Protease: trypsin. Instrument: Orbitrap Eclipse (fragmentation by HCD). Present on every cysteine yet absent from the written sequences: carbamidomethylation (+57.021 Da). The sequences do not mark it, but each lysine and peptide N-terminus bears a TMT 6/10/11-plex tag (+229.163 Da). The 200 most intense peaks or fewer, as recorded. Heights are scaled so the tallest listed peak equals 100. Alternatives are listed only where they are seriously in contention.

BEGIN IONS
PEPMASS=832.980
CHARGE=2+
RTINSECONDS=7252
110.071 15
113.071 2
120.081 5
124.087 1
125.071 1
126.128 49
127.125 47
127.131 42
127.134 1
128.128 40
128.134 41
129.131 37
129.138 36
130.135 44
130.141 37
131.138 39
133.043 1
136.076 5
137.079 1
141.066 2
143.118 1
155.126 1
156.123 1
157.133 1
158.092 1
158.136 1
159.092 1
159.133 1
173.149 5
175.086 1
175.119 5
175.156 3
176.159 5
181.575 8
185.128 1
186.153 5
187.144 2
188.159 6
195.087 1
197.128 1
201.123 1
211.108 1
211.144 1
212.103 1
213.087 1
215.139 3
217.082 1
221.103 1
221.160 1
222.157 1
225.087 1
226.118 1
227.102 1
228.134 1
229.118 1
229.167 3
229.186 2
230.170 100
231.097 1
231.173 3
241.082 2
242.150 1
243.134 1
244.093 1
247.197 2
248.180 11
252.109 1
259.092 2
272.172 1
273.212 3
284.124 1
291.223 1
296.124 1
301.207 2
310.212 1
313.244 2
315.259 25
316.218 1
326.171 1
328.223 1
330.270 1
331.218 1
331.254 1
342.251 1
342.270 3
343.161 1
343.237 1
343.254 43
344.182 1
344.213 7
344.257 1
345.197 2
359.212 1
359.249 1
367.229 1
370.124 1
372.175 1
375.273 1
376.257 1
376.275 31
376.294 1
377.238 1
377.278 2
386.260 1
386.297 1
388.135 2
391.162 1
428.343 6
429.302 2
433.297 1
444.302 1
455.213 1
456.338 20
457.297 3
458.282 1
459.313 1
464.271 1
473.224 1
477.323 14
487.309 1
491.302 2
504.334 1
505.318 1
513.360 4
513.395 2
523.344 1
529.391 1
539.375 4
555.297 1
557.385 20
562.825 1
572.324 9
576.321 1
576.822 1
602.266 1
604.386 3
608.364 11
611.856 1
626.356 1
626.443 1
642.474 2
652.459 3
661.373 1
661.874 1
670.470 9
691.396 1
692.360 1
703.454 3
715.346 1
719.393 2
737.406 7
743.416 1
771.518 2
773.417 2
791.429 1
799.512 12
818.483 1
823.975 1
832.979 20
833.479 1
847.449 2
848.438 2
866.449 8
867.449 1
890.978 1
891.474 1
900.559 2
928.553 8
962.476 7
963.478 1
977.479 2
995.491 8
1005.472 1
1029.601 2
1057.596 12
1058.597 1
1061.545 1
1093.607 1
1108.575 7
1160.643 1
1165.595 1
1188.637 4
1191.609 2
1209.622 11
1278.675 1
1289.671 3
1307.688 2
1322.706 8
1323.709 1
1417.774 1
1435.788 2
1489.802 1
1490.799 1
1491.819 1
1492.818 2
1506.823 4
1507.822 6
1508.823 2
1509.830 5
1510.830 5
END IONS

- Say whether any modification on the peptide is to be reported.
  No, nothing to report.

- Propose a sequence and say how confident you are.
  LITLEEEMTK, probability 0.99

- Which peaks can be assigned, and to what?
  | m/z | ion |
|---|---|
| 230.170 | cleaved tag |
| 126.128 | reporter |
| 127.125 | reporter |
| 130.135 | reporter |
| 343.254 | b1 |
| 127.131 | reporter |
| 128.134 | reporter |
| 128.128 | reporter |
| 131.138 | reporter |
| 129.131 | reporter |
| 130.141 | reporter |
| 129.138 | reporter |
| 376.275 | y1 |
| 315.259 | a1 |
| 456.338 | b2 |
| 557.385 | b3 |
| 832.979 | precursor^2 |
| 477.323 | y2 |
| 1057.596 | b7 |
| 799.512 | b5 |
| 1209.622 | y8 |
| 608.364 | y3 |
| 670.470 | b4 |
| 928.553 | b6 |
| 995.491 | y6 |
| 1322.706 | y9 |
| 866.449 | y5 |
| 1108.575 | y7 |
| 737.406 | y4 |
| 428.343 | a2 |
| 539.375 | b3-18 |
| 1188.637 | b8 |
| 215.139 | internal IT |
| 231.173 | cleaved tag+i |
| 652.459 | b4-18 |
| 1029.601 | a7 |
| 642.474 | a4 |
| 259.092 | internal EE |
| 719.393 | y4-18 |
| 771.518 | a5 |
| 377.278 | y1+i |
| 187.144 | internal IT-28 |
| 1191.609 | y8-18 |
| 848.438 | y5-18 |
| 977.479 | y6-18 |
| 241.082 | internal EE-18 |
| 388.135 | internal EEE |
| 900.559 | a6 |
| 197.128 | internal IT-18 |
| 529.391 | a3 |
| 243.134 | internal LE |
| 459.313 | y2-18 |
| 370.124 | internal EEE-18 |
| 344.257 | b1+i |
| 823.975 | precursor-18^2 |
| 326.171 | internal TLE-18 |
| 833.479 | precursor^2+i |
| 231.097 | internal EE-28 |
| 344.182 | internal TLE |
| 1058.597 | b7+i |
| 359.249 | y1-17 |
| 310.212 | internal ITL-18 |
| 1323.709 | y9+i |
| 372.175 | internal LEE |
| 473.224 | internal TLEE |
| 867.449 | y5+i |
| 1160.643 | a8 |
| 127.134 | reporter |
| 328.223 | internal ITL |
Another precursor seems to contribute: NLDFQDVLDK/2 at m/z 832.97, with b2 457.297, y2 491.302, b3 572.324, y3 604.386, y4 703.454, y5 818.483, b5 847.449, b6 962.476, b7 1061.545, y7 1093.607